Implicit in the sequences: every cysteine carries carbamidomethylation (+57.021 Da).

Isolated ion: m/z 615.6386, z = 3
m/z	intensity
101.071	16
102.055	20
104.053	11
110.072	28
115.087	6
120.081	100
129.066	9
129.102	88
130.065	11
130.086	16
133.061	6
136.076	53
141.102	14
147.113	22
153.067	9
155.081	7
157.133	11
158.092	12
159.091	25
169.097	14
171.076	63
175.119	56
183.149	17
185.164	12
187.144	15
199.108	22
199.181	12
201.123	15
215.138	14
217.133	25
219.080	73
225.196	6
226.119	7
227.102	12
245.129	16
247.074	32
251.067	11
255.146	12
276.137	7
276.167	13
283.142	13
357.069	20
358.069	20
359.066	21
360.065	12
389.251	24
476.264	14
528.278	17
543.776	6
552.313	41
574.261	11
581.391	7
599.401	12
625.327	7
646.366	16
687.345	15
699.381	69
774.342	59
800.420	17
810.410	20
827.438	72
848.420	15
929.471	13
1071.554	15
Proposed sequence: DMLDKGNPFQFYLTR
Estimated probability: 99%
Modifications: none
Chemical formula: C84H125N21O24S
Explained intensity: 51%
Bonds covered: 8 of 14
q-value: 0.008
Protein: Tyrosyl-DNA phosphodiesterase 1 (TDP1, Q9NUW8)
Location: 156-170
Species: Homo sapiens
Measured neutral mass: 1843.894 Da
Termini: one end was not made by the enzyme
Order taken from the database: D1-M2, L3-N7, P8-F9
Assignments: 101.071 imm. Q | 104.053 imm. M | 120.081 imm. F | 136.076 imm. Y | 158.092 y1-NH3 | 175.119 y1 | 187.144 LT-CO internal | 215.138 LT internal | 217.133 PF-CO internal | 219.080 a2 | 245.129 PF internal | 247.074 b2 | 276.167 y2 | 389.251 y3 | 552.313 y4 | 699.381 y5 | 774.342 b7 | 810.410 y6-NH3 | 827.438 y6 | 1071.554 y8

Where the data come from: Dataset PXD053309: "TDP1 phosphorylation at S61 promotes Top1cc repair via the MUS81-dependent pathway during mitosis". The material is from Homo sapiens. The digestion used trypsin. Mass spectrometer Q Exactive, fragmentation HCD.